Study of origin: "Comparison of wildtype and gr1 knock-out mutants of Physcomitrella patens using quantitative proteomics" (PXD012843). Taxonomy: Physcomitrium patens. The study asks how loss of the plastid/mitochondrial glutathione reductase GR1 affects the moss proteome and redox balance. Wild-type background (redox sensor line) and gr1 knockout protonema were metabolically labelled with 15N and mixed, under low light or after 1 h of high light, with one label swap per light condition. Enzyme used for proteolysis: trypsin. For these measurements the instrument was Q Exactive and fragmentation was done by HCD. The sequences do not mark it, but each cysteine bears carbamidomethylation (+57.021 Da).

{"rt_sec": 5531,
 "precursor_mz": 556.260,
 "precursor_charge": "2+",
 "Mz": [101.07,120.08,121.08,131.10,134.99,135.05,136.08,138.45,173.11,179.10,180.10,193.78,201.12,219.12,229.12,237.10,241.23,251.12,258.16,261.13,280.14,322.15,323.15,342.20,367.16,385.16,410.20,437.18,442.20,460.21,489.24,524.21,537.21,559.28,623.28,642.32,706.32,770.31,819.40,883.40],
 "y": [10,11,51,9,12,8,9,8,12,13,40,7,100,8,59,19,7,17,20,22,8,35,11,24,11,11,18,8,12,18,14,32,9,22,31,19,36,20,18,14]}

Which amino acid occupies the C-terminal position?
Arginine (R)

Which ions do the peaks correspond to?
201.12 (a2), 229.12 (b2), 706.32 (y6-CH4SO), 322.15 (y2), 524.21 (y4), 623.28 (y5), 342.20 (b3), 559.28 (y5-CH4SO), 261.13 (int. IM[Oxidation]), 770.31 (y6), 258.16 (y2-CH4SO), 819.40 (y7-CH4SO), 460.21 (y4-CH4SO), 410.20 (y7-CH4SO^2), 883.40 (y7), 489.24 (b4), 442.20 (y7^2), 437.18 (y3)

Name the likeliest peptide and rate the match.
1) DIIM[Oxidation]VSDM[Oxidation]R [99%]

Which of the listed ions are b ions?
b2, b3 and b4.